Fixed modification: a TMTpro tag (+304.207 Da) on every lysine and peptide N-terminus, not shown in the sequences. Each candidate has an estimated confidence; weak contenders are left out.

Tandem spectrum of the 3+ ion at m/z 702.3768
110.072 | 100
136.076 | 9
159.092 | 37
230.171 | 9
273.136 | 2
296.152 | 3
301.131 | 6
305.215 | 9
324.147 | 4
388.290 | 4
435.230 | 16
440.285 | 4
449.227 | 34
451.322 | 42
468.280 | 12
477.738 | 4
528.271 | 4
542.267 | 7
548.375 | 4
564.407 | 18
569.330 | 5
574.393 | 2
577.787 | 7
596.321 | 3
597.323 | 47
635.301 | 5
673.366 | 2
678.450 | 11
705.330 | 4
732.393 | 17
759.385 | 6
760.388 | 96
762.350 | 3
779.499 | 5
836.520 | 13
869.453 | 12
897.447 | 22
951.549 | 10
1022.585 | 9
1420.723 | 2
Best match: YEYHWADGTNIK, 0.99
Formula: C85[13C]14H143N19[15N]4O27
Calculated monoisotopic mass: 2104.0875 Da
Cleavages seen: 11 of 11
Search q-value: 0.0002
Order not fixed by the main ion series: none
Peaks accounted for:
ion	m/z
imm. H	110.072
imm. Y	136.076
imm. W	159.092
internal YH-CO	273.136
internal HW-CO	296.152
internal YH	301.131
tag ion	305.215
internal HW	324.147
a1	440.285
b4++	449.227
y1	451.322
b1	468.280
b5++	542.267
y2	564.407
a2	569.330
b6++	577.787
y8-NH3++	596.321
b2	597.323
b7++	635.301
y9++	673.366
y3	678.450
b9-H2O++	705.330
a3	732.393
b3	760.388
b10-H2O++	762.350
y4	779.499
y5	836.520
a4	869.453
b4	897.447
y6	951.549
y7	1022.585

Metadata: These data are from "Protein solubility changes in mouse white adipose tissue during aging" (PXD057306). The sample was obtained from Mus musculus. Sample conditions: run type: fraction series; material: white adipose tissue; fraction: basic pH reverse phase fraction 34. Proteolysis: trypsin. Recorded with HCD fragmentation (instrument: Q Exactive HF).